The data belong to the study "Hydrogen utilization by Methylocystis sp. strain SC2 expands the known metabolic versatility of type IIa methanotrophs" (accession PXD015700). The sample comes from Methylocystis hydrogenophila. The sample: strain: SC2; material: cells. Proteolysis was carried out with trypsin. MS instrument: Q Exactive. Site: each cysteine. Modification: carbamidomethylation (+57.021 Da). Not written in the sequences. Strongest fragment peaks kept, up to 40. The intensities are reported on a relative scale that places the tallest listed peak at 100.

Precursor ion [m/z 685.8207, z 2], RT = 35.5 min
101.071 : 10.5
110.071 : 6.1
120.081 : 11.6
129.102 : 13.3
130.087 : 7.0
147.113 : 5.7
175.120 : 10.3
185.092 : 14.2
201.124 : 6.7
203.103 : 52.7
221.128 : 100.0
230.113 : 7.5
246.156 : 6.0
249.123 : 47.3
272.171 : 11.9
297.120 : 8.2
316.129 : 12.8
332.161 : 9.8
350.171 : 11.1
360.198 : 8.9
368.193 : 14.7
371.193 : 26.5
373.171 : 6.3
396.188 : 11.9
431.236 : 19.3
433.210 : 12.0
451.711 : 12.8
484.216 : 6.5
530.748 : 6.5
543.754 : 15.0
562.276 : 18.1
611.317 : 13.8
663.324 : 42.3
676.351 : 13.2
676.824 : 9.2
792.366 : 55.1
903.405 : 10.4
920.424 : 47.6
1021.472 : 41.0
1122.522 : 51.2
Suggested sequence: TFTTQETMANAR (99%)
Theoretical neutral mass: 1369.6296 Da
Precursor mass error: -2.0 ppm
Explained intensity: 74%
From protein: Glucose-6-phosphate isomerase (pgi, A0ABX6ED79)
Location: 206-217
Precursor neutral mass: 1369.627 Da
Labelled peaks:
m/z 175.120: y(1)
m/z 246.156: y(2)
m/z 360.198: y(3)
m/z 431.236: y(4)
m/z 562.276: y(5)
m/z 663.324: y(6)
m/z 792.366: y(7)
m/z 920.424: y(8)
m/z 1021.472: y(9)
m/z 1122.522: y(10)
m/z 249.123: b(2)
m/z 350.171: b(3)
m/z 903.405: y(8)-NH3
m/z 451.711: y(8)-H2O 2+
m/z 433.210: b(4)-H2O
m/z 221.128: a(2)
m/z 185.092: TT-H2O internal
m/z 203.103: TT internal
m/z 230.113: TQ internal
m/z 101.071: immonium Q
m/z 120.081: immonium F